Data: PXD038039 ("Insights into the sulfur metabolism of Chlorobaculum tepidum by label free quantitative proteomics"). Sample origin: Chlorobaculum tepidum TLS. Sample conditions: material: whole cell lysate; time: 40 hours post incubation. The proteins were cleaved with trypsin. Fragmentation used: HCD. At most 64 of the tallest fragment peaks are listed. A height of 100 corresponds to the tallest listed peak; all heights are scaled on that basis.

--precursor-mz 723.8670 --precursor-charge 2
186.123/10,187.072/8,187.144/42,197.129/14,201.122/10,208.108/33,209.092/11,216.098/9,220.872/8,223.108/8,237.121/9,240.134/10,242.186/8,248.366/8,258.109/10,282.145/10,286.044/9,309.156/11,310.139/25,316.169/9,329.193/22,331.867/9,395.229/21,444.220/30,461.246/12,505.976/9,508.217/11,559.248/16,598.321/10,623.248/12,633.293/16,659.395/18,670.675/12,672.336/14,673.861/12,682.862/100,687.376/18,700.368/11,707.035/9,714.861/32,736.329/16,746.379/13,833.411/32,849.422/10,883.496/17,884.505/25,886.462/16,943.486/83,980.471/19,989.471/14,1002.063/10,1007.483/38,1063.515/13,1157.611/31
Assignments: 508.217: y4, 623.248: y5, 736.329: y6, 849.422: y7, 1007.483: y9, 598.321: b6, 329.193: y3-CH4SO, 444.220: y4-CH4SO, 559.248: y5-CH4SO, 672.336: y6-CH4SO, 886.462: y8-CH4SO, 943.486: y9-CH4SO, 989.471: y9-H2O, 1157.611: y11-CH4SO, 208.108: b2-H2O, 209.092: b2-NH3, 309.156: b3-H2O, 310.139: b3-NH3, 714.861: prec-H2O++
Likeliest peptide: QPTIGTLIDDAM(ox)R - 0.90
Modified residues: oxidation on M12
Elemental formula: C60H103N17O22S
Monoisotopic mass: 1445.7184 Da
Precursor error: +0.7 ppm
Bonds covered: 5 of 12
From protein: site-specific DNA-methyltransferase (adenine-specific) (hsdM-1, Q8KEL3)
Location: 98-110
Precursor neutral mass: 1445.719 Da
Order not shown by the fragments: Q1-I4, G5-T6, D10-R13